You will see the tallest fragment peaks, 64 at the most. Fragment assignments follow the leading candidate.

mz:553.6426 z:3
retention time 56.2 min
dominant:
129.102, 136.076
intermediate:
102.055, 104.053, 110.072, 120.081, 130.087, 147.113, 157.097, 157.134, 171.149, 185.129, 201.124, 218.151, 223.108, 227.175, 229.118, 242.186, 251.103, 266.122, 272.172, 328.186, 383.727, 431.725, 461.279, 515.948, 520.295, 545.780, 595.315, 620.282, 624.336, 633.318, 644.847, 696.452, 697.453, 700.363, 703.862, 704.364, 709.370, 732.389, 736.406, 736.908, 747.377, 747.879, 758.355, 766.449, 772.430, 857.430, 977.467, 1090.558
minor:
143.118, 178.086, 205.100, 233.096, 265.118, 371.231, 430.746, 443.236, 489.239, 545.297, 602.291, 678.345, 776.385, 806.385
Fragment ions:
  102.055 imm(E)
  110.072 imm(H)
  120.081 imm(F)
  129.102 y1-H2O
  130.087 y1-NH3
  147.113 y1
  242.186 b2
  328.186 int(EVV)
  371.231 b3
  431.725 y7++
  489.239 y8++
  515.948 y13+++
  545.780 y9++
  595.315 y10++
  624.336 y5
  644.847 y11++
  700.363 y12-H2O++
  709.370 y12++
  977.467 y8
  1090.558 y9
Interpretation: LKEVVLDTHTTQFK
Match confidence: 0.99
Modified residues: none; Chemical formula: C75H123N19O23; Calculated mass: 1657.9039 Da; Explained intensity: 41%; Bond coverage: 9 of 13; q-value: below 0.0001; Organism: Mus musculus

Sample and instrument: The analysed material came from Mus musculus. Proteins were digested with trypsin. Mass spectrometer Q Exactive HF-X, fragmentation HCD.